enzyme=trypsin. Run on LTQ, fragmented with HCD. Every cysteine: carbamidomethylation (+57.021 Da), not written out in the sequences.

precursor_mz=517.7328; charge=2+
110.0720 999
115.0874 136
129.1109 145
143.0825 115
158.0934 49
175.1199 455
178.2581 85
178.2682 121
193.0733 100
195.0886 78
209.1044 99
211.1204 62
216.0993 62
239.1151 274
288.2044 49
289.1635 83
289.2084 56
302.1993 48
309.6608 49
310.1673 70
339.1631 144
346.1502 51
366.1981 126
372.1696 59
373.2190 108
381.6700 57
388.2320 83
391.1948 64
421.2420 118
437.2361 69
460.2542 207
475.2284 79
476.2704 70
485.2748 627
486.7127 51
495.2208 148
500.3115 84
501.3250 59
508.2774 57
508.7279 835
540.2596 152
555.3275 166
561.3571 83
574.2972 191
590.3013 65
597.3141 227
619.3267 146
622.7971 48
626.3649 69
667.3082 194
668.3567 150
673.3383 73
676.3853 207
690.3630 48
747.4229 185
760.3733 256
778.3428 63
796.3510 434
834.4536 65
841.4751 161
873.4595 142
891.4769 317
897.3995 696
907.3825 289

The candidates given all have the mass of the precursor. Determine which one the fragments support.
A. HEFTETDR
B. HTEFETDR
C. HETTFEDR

Final answer: B, HTEFETDR. Matches (b and y ions) = 3 for A, 6 for B and 3 for C.

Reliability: 0.99
Labelled peaks:
- 110.0720: imm(H)
- 158.0934: y1-NH3
- 175.1199: y1
- 211.1204: a2
- 239.1151: b2
- 391.1948: y3
- 508.7279: precursor-H2O++
- 667.3082: y5
- 778.3428: y6-H2O
- 796.3510: y6
- 897.3995: y7